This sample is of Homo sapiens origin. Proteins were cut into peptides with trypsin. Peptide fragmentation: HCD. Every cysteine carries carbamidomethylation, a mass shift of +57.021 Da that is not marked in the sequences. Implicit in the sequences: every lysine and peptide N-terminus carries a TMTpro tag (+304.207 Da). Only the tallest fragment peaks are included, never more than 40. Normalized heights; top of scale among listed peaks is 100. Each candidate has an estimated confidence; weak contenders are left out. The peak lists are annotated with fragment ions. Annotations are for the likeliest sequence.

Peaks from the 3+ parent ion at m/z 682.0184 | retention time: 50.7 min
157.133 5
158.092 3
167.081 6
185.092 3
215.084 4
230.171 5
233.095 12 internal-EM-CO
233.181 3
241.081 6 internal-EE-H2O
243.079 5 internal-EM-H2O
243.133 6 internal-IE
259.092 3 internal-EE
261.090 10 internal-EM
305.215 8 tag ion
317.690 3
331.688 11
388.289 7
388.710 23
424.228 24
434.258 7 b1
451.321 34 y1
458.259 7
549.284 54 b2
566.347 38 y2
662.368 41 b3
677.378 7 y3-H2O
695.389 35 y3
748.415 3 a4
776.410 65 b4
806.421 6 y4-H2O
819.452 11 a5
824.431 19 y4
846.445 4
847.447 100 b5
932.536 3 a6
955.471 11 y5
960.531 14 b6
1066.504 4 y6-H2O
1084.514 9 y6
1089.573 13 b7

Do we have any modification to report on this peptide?
No modifications to list.

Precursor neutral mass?
That works out to 2043.033 Da: (m/z − 1.00728) × 3.

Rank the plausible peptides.
EDINAIEMEEDK, probability 99%

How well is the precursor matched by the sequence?
Theory gives m/z 682.0182; the error is then +0.3 ppm.